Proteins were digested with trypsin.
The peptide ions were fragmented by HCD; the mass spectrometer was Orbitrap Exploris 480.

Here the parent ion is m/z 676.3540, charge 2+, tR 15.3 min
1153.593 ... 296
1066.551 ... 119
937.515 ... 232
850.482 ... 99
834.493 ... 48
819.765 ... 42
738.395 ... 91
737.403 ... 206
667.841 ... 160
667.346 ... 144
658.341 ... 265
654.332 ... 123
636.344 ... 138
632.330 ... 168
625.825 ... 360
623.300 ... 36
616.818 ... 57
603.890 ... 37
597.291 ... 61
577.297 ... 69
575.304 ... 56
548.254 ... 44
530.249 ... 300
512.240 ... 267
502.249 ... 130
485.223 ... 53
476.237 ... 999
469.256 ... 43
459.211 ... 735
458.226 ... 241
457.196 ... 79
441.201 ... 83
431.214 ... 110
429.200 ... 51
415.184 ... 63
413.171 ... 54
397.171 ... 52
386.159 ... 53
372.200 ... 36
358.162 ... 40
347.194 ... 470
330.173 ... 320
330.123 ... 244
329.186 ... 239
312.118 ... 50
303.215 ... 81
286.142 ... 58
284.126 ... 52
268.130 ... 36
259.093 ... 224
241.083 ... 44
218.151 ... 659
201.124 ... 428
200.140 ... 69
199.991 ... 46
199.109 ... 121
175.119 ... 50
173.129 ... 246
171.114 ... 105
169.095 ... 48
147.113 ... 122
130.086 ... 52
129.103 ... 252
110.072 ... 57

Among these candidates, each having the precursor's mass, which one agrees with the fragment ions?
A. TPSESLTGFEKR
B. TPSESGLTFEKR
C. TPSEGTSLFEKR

A, namely TPSESLTGFEKR.

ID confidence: firm
Peak labels:
a2	171.114
y1	175.119
b2	199.109
b3-H2O	268.130
b3	286.142
y2	303.215
b4-H2O	397.171
b4	415.184
internal ESLT	431.214
y8++	469.256
y10++	577.297
b6-H2O	597.291
y11-H2O++	616.818
y11++	625.825
y5	636.344
parent-H2O++	667.346
parent-NH3++	667.841
y6	737.403
y7	850.482
y8	937.515
y9	1066.551
y10	1153.593